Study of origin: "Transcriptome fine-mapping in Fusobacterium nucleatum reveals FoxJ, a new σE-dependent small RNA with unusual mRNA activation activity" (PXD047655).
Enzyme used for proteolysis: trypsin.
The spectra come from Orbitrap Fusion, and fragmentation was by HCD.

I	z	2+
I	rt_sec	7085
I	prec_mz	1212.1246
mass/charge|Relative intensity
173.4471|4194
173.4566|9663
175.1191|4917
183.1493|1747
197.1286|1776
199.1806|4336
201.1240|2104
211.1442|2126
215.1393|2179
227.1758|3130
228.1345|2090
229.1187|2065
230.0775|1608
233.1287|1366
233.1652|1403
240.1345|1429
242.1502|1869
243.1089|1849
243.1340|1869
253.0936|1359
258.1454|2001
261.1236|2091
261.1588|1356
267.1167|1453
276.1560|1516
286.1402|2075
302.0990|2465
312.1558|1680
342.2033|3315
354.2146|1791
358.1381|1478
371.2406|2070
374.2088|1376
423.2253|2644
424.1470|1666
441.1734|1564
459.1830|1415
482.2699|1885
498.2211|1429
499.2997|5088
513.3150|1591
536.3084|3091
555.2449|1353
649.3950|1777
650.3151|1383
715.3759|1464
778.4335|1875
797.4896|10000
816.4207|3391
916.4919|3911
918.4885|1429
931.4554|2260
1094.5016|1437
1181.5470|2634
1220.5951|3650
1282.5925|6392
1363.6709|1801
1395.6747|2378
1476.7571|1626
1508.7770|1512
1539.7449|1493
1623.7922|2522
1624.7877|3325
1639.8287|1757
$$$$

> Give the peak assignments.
{"276.1560": "y(2)+", "423.2253": "y(3)+", "536.3084": "y(4)+", "649.3950": "y(5)+", "778.4335": "y(6)+", "1363.6709": "y(11)+", "1476.7571": "y(12)+", "1639.8287": "y(13)+", "227.1758": "b(2)+", "342.2033": "b(3)+", "258.1454": "y(2)-H2O+", "199.1806": "a(2)+"}

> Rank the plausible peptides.
ILDNQTVYLDENQVEILFEK (0.99)
Probable co-eluting peptide: LIDGETGIDLITSYDTTDQPVR (2+), giving y(1)+ 175.1191, y(3)+ 371.2406, y(4)+ 499.2997, y(6)+ 715.3759, y(7)+ 816.4207, y(8)+ 931.4554, y(10)+ 1181.5470, y(11)+ 1282.5925, y(12)+ 1395.6747, y(14)+ 1623.7922